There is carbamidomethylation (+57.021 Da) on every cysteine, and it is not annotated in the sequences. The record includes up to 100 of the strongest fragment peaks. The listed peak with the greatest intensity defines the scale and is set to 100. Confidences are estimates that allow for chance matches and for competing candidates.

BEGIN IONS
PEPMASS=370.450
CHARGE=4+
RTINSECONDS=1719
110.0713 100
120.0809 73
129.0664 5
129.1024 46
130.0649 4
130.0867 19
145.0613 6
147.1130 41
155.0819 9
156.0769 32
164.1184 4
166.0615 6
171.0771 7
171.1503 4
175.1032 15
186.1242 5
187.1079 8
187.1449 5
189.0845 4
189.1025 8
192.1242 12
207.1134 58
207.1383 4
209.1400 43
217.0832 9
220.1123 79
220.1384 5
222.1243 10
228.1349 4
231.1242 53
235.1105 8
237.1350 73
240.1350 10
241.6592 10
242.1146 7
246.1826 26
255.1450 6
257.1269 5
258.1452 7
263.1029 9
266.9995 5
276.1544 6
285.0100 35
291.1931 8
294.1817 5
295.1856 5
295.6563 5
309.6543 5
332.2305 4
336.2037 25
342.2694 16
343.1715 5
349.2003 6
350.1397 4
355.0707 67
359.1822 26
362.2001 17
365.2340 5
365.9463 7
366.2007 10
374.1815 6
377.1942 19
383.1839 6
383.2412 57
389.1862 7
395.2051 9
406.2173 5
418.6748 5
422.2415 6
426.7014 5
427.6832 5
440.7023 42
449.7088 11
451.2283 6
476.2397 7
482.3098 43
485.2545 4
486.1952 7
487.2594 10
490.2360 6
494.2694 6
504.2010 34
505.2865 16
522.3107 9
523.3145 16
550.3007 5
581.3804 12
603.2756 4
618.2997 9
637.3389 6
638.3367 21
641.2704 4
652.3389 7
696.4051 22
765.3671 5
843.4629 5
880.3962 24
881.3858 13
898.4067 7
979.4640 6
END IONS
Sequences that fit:
1. EKHPGSFDVVHVK (0.99)
Modifications: none | Formula: C67H103N19O19 | Calculated monoisotopic mass: 1477.7678 Da | Share of listed intensity explained: 60% | Bond coverage: 10 of 12 | Source protein: Small ribosomal subunit protein eS4 (rps4x, Q642H9) | Protein's organism: Danio rerio | Observed mass: 1477.771 Da
Labelled peaks: imm. H = 110.07 | imm. F = 120.08 | internal VH = 237.14 | internal SF-CO = 207.11 | y3 = 383.24 | y1-H2O = 129.10 | internal VH-CO = 209.14 | y4 = 482.31 | b8-H2O++ = 440.70 | y1 = 147.11 | y2 = 246.18 | internal VVH = 336.20 | b8-H2O = 880.40 | y6 = 696.41 | y1-NH3 = 130.09 | b3-H2O = 377.19 | y10+++ = 362.20 | b8-NH3 = 881.39 | y5 = 581.38 | y3++ = 192.12 | b8++ = 449.71 | b2-H2O = 240.14 | y4++ = 241.66 | precursor-H2O++++ isotope = 366.20 | internal PG = 155.08 | b3 = 395.21 | internal FD = 263.10 | b6-H2O = 618.30 | b3-H2O++ = 189.10 | y5++ = 291.19 | internal SF = 235.11 | precursor-H2O++++ = 365.95 | internal PGS = 242.11 | internal PGSF = 389.19 | b8 = 898.41 | b2 = 258.15 | y9++ = 494.27 | y7++ = 422.24 | internal DVVH = 451.23 | b7-H2O++ = 383.18 | b9-H2O = 979.46 | b9-H2O++ = 490.24 | internal GS = 145.06 | b7-H2O = 765.37 | b6-H2O++ = 309.65 | internal PGSFDV = 603.28

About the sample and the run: The sample analysed here came from Danio rerio. Conditions of this sample: material: gut; genotype: wild type. Proteins were subjected to digestion with trypsin. Setup: Orbitrap Exploris 480, HCD.